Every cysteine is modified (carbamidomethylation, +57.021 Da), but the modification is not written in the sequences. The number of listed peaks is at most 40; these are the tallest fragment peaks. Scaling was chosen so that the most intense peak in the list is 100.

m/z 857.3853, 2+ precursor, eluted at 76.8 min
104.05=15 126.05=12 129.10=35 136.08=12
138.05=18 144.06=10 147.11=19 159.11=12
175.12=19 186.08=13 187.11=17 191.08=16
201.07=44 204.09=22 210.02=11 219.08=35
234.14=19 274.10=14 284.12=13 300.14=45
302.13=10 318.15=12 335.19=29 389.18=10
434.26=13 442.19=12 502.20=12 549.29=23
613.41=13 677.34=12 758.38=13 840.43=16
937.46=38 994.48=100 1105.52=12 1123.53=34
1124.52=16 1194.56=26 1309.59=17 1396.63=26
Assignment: no confident match
Measured neutral mass: 1712.756 Da

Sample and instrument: Material from Dreissena rostriformis bugensis was analysed. Sample details: material: digestive gland. Digestion protease: trypsin. The mass spectrometer used for acquisition was Q Exactive HF-X.